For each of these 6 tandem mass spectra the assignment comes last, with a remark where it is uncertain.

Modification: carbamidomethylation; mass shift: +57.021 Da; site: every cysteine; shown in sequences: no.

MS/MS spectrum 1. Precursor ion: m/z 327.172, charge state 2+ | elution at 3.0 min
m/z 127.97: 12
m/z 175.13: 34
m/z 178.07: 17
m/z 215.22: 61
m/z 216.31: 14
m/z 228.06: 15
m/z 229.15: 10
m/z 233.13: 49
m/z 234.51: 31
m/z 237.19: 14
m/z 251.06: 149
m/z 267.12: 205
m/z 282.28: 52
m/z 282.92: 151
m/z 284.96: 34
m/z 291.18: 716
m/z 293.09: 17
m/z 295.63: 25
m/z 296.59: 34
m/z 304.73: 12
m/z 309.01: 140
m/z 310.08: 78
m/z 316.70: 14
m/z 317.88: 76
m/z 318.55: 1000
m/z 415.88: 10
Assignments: -
Rank 1: unknown
Observed mass: 652.329 Da

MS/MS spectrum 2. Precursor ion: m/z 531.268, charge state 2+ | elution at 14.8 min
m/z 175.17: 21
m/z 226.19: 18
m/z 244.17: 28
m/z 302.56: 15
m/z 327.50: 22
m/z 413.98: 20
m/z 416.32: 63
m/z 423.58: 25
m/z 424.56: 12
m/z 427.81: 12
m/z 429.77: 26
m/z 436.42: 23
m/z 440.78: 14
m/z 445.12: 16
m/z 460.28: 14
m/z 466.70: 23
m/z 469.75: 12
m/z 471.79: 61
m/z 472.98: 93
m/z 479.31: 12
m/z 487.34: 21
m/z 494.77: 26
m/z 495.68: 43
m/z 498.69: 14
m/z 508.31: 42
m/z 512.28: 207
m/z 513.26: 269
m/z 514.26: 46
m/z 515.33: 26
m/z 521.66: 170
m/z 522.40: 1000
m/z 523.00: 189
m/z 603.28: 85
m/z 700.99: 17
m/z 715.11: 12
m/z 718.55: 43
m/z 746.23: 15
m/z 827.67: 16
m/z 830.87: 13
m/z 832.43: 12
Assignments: -
Rank 1: no reliable match
Observed mass: 1060.521 Da

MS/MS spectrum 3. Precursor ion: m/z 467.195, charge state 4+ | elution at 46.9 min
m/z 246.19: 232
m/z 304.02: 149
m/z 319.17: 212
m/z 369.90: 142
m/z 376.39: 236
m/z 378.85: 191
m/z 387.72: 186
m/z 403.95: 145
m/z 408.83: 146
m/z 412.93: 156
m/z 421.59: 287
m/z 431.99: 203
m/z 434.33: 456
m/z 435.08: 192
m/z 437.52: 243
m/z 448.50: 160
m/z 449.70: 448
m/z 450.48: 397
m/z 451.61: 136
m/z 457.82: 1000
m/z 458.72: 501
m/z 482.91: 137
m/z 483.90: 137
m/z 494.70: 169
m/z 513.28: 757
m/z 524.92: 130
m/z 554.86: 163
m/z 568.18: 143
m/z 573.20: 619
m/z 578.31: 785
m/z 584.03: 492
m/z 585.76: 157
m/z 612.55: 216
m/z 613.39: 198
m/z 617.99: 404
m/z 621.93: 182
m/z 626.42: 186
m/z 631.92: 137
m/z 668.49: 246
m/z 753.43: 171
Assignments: -
Rank 1: no confident match
Observed mass: 1864.751 Da

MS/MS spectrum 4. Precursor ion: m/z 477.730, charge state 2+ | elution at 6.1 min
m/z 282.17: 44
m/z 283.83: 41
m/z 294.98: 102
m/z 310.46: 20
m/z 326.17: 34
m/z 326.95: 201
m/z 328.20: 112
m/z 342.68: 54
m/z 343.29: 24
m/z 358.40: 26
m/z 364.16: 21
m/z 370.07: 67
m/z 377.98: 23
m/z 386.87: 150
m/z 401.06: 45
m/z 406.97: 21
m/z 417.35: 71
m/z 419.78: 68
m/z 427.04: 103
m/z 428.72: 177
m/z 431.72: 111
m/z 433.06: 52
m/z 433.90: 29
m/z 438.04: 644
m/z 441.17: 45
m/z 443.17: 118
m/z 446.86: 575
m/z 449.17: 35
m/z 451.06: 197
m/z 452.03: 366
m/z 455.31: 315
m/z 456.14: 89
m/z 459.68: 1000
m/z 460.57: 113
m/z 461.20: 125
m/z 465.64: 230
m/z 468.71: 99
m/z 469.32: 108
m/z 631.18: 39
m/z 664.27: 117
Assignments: -
Rank 1: unidentified
Observed mass: 953.445 Da

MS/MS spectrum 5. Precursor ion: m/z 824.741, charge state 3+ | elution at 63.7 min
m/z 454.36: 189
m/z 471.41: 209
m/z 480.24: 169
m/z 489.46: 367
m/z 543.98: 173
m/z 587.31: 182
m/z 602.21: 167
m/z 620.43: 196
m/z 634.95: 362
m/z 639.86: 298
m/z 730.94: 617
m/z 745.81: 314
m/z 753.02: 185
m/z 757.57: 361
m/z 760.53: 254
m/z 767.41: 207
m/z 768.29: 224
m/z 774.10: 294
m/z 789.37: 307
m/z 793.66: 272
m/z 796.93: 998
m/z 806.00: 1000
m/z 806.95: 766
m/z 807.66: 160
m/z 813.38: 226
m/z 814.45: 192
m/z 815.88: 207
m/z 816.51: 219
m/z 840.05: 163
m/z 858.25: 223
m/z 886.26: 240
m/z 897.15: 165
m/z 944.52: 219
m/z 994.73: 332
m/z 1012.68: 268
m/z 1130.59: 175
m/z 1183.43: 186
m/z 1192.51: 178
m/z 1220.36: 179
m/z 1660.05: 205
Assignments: -
Rank 1: none found
Observed mass: 2471.201 Da

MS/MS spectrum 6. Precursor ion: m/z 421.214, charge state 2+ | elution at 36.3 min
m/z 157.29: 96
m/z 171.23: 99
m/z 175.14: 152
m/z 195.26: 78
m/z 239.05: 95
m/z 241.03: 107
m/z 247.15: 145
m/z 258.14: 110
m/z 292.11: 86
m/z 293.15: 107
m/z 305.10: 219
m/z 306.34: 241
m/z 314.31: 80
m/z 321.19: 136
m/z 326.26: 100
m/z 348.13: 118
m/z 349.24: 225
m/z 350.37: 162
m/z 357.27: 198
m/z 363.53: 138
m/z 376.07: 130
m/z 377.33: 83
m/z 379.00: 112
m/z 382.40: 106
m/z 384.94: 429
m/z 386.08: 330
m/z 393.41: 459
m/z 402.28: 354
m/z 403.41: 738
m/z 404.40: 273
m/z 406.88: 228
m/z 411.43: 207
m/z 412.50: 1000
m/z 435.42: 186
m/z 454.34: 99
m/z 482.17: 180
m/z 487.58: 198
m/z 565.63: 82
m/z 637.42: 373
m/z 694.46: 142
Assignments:
y1 +R	175.14
y3 +FL	435.42
y5 +SD	637.42
y6 +G	694.46
b3 +FGS	292.11
p-H2O²⁺	412.50
Rank 1: FGSDFLR
Estimated confidence: low
Observed mass: 840.413 Da

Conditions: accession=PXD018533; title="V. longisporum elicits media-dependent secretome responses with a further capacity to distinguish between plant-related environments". Sample origin: Verticillium longisporum. Experimental condition: strain: Vl43; material: culture supernatant (exoproteome); medium: simulated xylem medium; time: 4 days in test medium after 4 days pre-culture. For digestion, trypsin was used. The mass spectrometer used was LTQ Orbitrap Velos, with CID as the fragmentation method. Fragment masses are of low resolution, good to about 0.5 m/z.